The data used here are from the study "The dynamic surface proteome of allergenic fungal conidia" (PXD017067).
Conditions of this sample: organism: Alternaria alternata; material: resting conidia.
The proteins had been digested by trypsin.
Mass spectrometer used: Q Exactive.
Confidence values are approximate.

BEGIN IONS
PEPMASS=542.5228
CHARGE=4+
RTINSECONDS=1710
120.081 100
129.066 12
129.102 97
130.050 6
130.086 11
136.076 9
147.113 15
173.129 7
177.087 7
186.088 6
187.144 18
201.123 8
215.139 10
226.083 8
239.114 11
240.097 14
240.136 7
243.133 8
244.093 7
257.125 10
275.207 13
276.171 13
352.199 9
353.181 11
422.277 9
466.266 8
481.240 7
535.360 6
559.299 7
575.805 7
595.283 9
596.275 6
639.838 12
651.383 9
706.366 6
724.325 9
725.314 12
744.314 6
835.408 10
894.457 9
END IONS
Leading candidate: QQLENEFGAGAKEDDIFKK
Match confidence: 90%
Modifications: none
Elemental formula: C95H147N25O33
Calculated monoisotopic mass: 2166.0593 Da
Precursor error: +1.3 ppm
Intensity explained: 79%
Backbone bonds with an ion: 8 of 18
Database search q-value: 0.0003
Protein: DUF1960-domain-containing protein (AA0117_g9394, A0A177D7Q7)
Neutral mass: 2166.062 Da
Residues the ladder does not order: L3-F7, G8-A9, G10-K12, E13-D15
Fragment ions: y1 at 147.113, y2 at 275.207, y3 at 422.277, y4 at 535.360, y7 at 894.457, y10++ at 575.805, y12++ at 639.838, b2 at 257.125, y1-H2O at 129.102, y1-NH3 at 130.086, b2-H2O at 239.114, b2-NH3 at 240.097, b3-H2O at 352.199, b3-NH3 at 353.181, b4-H2O at 481.240, b5-H2O at 595.283, b6-H2O at 724.325, b6-NH3 at 725.314, int(GA) at 129.066, int(GAG) at 186.088, int(LE-CO) at 215.139, int(EN-H2O) at 226.083, int(LE) at 243.133, int(EN) at 244.093, int(FK) at 276.171, imm. F at 120.081